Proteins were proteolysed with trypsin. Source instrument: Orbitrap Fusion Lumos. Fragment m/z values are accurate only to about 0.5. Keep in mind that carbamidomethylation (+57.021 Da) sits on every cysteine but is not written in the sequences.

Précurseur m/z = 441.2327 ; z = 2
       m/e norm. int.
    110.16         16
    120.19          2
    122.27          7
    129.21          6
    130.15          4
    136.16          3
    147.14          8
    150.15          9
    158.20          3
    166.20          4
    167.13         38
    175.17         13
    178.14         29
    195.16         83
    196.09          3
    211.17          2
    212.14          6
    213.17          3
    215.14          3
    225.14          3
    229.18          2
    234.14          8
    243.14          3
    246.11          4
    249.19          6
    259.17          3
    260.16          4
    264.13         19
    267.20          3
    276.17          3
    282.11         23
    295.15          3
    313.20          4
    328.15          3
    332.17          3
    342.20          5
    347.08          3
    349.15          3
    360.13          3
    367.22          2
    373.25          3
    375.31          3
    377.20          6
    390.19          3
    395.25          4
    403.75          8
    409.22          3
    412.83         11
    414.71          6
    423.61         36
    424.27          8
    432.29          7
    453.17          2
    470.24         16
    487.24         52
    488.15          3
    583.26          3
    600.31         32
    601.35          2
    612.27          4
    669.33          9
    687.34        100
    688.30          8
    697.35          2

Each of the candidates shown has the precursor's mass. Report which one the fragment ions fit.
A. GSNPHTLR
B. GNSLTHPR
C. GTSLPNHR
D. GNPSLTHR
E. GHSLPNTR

E, peptide GHSLPNTR. The matched b and y ions number 4 for A, 4 for B, 3 for C, 3 for D and 10 for E.

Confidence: confident
Interpreted peaks:
- 110.16: immonium H
- 167.13: a2
- 175.17: y1
- 195.16: b2
- 259.17: y2-17
- 264.13: b3-18
- 276.17: y2
- 282.11: b3
- 367.22: a4
- 377.20: b4-18
- 390.19: y3
- 395.25: b4
- 412.83: y7^2
- 470.24: y4-17
- 487.24: y4
- 488.15: y4 13C
- 583.26: y5-17
- 600.31: y5
- 601.35: y5 13C
- 669.33: y6-18
- 687.34: y6
- 688.30: y6 13C